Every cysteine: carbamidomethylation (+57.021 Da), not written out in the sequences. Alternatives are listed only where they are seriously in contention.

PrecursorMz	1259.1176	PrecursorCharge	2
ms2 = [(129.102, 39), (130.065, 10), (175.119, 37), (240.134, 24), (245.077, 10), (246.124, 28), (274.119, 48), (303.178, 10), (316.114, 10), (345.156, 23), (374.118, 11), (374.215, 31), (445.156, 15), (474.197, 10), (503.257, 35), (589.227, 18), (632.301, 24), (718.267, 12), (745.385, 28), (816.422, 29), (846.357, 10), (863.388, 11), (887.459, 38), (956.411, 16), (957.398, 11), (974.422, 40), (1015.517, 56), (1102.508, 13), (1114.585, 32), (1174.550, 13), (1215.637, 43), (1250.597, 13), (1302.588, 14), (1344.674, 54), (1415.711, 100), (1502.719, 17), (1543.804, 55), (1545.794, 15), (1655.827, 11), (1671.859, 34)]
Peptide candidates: {"SWAEDEKQKAETVQAALEEAQR": "99%"}
PTMs: none
Elemental formula: C106H169N31O40
Calculated mass: 2516.2143 Da
Matched intensity: 88%
Bonds covered: 20 of 21
From protein: Laminin subunit beta-2 (LAMB2, P55268)
Protein positions: 1595-1616
Observed mass: 2516.221 Da
Assigned peaks: 175.119 y(1) +R, 303.178 y(2) +Q, 374.215 y(3) +A, 503.257 y(4) +E, 632.301 y(5) +E, 745.385 y(6) +L, 816.422 y(7) +A, 887.459 y(8) +A, 1015.517 y(9) +Q, 1114.585 y(10) +V, 1215.637 y(11) +T, 1344.674 y(12) +E, 1415.711 y(13) +A, 1543.804 y(14) +K, 1671.859 y(15) +Q, 274.119 b(2) +SW, 345.156 b(3) +A, 474.197 b(4) +E, 589.227 b(5) +D, 718.267 b(6) +E, 846.357 b(7) +K, 974.422 b(8) +Q, 1102.508 b(9) +K, 1302.588 b(11) +AE, 1502.719 b(13) +TV, 956.411 b(8)-H2O, 957.398 b(8)-NH3, 246.124 a(2), 1250.597 prec-NH3 2+, 245.077 int ED, 316.114 int AED, 374.118 int EDE, 445.156 int AEDE

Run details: Taxon: Homo sapiens. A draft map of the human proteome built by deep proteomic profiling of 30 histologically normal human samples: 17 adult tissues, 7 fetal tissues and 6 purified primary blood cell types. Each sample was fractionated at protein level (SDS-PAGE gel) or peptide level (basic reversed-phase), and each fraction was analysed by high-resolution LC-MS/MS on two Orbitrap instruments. Sample details: clinical group: histologically normal; time: adult; material: rectum; extract: basic reversed-phase peptide fractionation; method: basic reversed-phase fractionation, LTQ Orbitrap Elite; fraction: 02. The proteins underwent trypsin digestion. Fragmentation used: HCD.